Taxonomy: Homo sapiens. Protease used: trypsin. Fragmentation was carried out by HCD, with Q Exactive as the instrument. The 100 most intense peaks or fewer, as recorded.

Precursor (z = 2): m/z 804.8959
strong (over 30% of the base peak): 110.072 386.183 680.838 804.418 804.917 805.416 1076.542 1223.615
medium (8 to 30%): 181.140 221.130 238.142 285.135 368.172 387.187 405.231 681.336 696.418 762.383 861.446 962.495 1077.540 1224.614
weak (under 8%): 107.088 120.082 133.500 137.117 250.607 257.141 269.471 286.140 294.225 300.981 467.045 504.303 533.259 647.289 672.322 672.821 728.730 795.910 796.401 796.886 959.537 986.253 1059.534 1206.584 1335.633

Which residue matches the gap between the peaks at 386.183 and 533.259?
Gap of 147.076 observed, consistent with residue mass 147.068 for phenylalanine (F).

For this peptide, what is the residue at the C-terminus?
R (arginine).

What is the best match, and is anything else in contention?
TFHFNTVEEVHSR[Label:13C(6)], 99%

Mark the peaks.
imm(H) (110.072), imm(F) (120.082), y1 (181.140), a2 (221.130), int FH-CO (257.141), int FH (285.135), int FH isotope (286.140), b3-H2O (368.172), b3 (386.183), b3 isotope (387.187), y3 (405.231), y4 (504.303), b4 (533.259), b5 (647.289), y11-NH3²⁺ (672.322), y11-NH3²⁺ isotope (672.821), y11²⁺ (680.838), y11²⁺ isotope (681.336), y6 (762.383), y7 (861.446), y8 (962.495), y9-NH3 (1059.534), y9 (1076.542), y9 isotope (1077.540), y10-NH3 (1206.584), y10 (1223.615), y10 isotope (1224.614)

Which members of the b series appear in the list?
b3, b4 and b5.